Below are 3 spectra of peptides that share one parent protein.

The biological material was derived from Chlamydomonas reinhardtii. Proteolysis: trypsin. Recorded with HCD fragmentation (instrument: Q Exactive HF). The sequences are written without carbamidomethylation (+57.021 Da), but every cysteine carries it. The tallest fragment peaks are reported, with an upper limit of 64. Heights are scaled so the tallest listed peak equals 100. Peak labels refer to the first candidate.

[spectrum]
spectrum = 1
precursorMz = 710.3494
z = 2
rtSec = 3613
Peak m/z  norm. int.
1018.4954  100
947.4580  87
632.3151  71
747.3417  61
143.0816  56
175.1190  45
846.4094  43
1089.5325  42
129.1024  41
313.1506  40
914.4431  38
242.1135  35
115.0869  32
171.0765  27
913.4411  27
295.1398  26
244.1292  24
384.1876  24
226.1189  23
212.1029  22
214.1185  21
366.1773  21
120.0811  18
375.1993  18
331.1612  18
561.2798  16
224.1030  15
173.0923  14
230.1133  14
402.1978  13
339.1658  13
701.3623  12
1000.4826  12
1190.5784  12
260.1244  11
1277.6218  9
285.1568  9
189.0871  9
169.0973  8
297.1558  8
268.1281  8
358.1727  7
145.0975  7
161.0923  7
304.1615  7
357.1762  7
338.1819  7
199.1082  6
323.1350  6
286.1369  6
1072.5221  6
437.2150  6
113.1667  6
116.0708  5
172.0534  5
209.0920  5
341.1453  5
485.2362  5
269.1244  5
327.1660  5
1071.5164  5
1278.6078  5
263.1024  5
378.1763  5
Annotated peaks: 115.0869 -> a2, 143.0816 -> b2, 145.0975 -> int(TA-CO), 161.0923 -> int(ST-CO), 171.0765 -> int(ST-H2O), 173.0923 -> int(TA), 175.1190 -> y1, 189.0871 -> int(ST), 212.1029 -> b3-H2O, 226.1189 -> int(TAA-H2O), 230.1133 -> b3, 242.1135 -> int(AST-H2O), 244.1292 -> int(TAA), 260.1244 -> int(AST), 304.1615 -> y2, 313.1506 -> b4-H2O, 331.1612 -> b4, 358.1727 -> y3-NH3, 375.1993 -> y3, 384.1876 -> b5-H2O, 402.1978 -> b5, 561.2798 -> y4, 632.3151 -> y5, 747.3417 -> y6, 846.4094 -> y7, 947.4580 -> y8, 1000.4826 -> y9-H2O, 1018.4954 -> y9, 1071.5164 -> y10-H2O, 1072.5221 -> y10-H2O+i, 1089.5325 -> y10, 1190.5784 -> y11, 1277.6218 -> y12
Suggested sequence: AASTAATVDAWAER - 0.99

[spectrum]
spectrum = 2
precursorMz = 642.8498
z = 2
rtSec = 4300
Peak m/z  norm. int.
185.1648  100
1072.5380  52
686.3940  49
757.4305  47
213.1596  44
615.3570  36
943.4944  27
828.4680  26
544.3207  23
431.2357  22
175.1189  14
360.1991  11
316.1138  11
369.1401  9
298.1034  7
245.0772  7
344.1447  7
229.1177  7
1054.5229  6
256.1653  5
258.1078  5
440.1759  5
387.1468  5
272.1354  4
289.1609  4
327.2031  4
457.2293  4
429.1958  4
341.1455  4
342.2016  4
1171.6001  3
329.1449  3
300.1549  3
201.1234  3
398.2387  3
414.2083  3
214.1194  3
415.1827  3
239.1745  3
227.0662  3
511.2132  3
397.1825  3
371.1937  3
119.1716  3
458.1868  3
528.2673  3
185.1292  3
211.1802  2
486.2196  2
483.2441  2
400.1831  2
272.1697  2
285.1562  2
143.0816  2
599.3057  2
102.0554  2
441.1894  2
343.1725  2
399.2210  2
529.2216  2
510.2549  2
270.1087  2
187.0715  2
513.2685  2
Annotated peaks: 102.0554 -> imm. E, 143.0816 -> int(AA), 175.1189 -> y1, 185.1292 -> int(AL), 185.1648 -> a2, 187.0715 -> int(DA), 201.1234 -> int(VE-CO), 213.1596 -> b2, 214.1194 -> int(AAA), 227.0662 -> int(ED-H2O), 229.1177 -> int(VE), 245.0772 -> int(ED), 256.1653 -> int(AAL), 258.1078 -> int(DAA), 272.1354 -> y2-NH3, 285.1562 -> int(AAAA), 289.1609 -> y2, 298.1034 -> int(EDA-H2O), 316.1138 -> int(EDA), 327.2031 -> int(AAAL), 329.1449 -> int(DAAA), 342.2016 -> b3, 343.1725 -> y3-NH3, 344.1447 -> int(VED), 360.1991 -> y3, 414.2083 -> y4-NH3, 415.1827 -> int(VEDA), 431.2357 -> y4, 457.2293 -> b4, 510.2549 -> b5-H2O, 528.2673 -> b5, 544.3207 -> y5, 599.3057 -> b6, 615.3570 -> y6, 686.3940 -> y7, 757.4305 -> y8, 828.4680 -> y9, 943.4944 -> y10, 1054.5229 -> y11-H2O, 1072.5380 -> y11, 1171.6001 -> y12
Suggested sequence: LVEDAAAALAANR - 0.99

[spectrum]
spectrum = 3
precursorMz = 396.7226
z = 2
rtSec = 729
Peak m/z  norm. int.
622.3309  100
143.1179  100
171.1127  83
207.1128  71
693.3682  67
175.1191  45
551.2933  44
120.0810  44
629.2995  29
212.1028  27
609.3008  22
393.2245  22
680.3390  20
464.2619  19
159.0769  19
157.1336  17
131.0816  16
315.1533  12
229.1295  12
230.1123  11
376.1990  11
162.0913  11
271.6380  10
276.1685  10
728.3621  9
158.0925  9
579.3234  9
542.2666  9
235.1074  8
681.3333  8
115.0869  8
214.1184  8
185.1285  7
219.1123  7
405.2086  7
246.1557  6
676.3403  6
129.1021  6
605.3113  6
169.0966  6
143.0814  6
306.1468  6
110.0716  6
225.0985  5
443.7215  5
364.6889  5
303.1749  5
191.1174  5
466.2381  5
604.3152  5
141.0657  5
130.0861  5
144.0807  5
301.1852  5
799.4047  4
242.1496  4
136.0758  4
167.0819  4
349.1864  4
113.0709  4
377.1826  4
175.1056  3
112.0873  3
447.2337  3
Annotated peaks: 112.0873 -> imm. R-NH3, 115.0869 -> int(AA-CO), 120.0810 -> imm. F, 131.0816 -> int(AS-CO), 141.0657 -> int(AS-H2O), 143.0814 -> int(AA), 143.1179 -> a2, 158.0925 -> y1-NH3, 159.0769 -> int(AS), 171.1127 -> b2, 175.1191 -> y1, 191.1174 -> int(AF-CO), 212.1028 -> int(AAS-H2O), 219.1123 -> int(AF), 229.1295 -> y2-NH3, 230.1123 -> int(AAS), 242.1496 -> b3, 246.1557 -> y2, 306.1468 -> int(SAF), 376.1990 -> y3-NH3, 377.1826 -> int(ASAF), 393.2245 -> y3, 447.2337 -> y4-NH3, 464.2619 -> y4, 551.2933 -> y5, 604.3152 -> y6-H2O, 622.3309 -> y6, 676.3403 -> y7-NH3, 693.3682 -> y7
Suggested sequence: VAASAFAR - 0.99

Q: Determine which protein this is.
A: Flagellar radial spoke protein 3 (RSP3, P12759).

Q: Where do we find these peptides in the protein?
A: VAASAFAR (239-246), LVEDAAAALAANR (303-315), AASTAATVDAWAER (322-335).

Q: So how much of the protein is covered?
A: 7% (35 of 516 residues).